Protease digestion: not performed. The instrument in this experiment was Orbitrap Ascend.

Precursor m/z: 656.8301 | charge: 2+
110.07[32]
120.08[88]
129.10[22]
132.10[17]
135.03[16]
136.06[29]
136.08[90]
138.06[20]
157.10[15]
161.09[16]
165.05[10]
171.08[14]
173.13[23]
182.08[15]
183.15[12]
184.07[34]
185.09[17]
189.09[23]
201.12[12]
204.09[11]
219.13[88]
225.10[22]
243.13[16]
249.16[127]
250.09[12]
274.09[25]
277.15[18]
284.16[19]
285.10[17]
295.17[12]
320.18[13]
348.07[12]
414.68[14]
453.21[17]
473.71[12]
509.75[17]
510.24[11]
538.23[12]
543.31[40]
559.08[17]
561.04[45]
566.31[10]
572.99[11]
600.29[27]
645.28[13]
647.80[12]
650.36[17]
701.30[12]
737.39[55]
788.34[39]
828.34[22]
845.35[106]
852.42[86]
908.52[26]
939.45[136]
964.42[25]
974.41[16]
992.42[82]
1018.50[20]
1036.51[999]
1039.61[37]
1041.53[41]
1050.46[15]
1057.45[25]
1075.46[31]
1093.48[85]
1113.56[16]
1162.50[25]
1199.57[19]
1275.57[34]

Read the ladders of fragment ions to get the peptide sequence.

In neutral form, the 2+ precursor at m/z 656.8301 has a mass of 1311.646 Da.

The y-ion series, read from the C-terminus, with a start of 19.018 (water plus a proton):
y1 132.10: +113.08 = L/I
y2 219.13: +87.03 = S
y ion 650.36: +431.23 = a stretch that the mass alone does not identify
y ion 737.39: +87.03 = S
y ion 852.42: +115.03 = D
y ion 939.45: +87.03 = S
y ion 1036.51: +97.06 = P
y ion 1199.57: +163.06 = Y
Interval from the last y ion to the full peptide (MH+): 113.08 = L/I

Result: LYPSDS[431.23 Da]SL, incomplete where a mass is shown. Mass does not tell L from I, so L stands for either.

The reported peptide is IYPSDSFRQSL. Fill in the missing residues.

- FRQ: calculated 431.228, observed 431.23
The peptide's calculated mass is 1311.646 Da.

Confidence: 99%
Labelled peaks: 120.08 = F immonium, 132.10 = y1, 136.08 = Y immonium, 157.10 = internal PS-CO, 185.09 = internal PS, 201.12 = y2-H2O, 219.13 = y2, 249.16 = a2, 277.15 = b2, 509.75 = y9-H2O(2+), 510.24 = y9-NH3(2+), 600.29 = y10(2+), 650.36 = y5, 737.39 = y6, 852.42 = y7, 939.45 = y8, 1018.50 = y9-H2O, 1036.51 = y9, 1199.57 = y10